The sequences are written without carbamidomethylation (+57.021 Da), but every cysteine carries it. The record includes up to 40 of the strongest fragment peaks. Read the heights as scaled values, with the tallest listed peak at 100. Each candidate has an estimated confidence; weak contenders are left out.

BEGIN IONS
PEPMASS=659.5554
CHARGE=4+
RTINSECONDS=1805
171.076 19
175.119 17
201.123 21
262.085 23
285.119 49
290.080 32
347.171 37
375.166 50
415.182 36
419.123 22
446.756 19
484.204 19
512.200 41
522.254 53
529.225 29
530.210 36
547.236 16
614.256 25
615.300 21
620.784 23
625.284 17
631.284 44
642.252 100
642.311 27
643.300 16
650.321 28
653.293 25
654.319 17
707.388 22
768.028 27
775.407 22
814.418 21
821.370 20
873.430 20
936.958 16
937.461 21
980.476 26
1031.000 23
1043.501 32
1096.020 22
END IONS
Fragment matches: 446.756 -> y7^2; 654.319 -> y11-NH3^2; 707.388 -> y5; 936.958 -> y16^2; 937.461 -> y16^2 iso1; 980.476 -> y17^2; 1031.000 -> y18^2
Putative peptide: GVCEETSGAYEKTDTDGKFLYHK (low, 60%); none of these (low, 40%)

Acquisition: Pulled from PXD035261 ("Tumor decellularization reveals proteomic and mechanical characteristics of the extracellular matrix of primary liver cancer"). This sample is of Homo sapiens origin. Protease: trypsin. Recorded with HCD fragmentation (instrument: Orbitrap Fusion Lumos).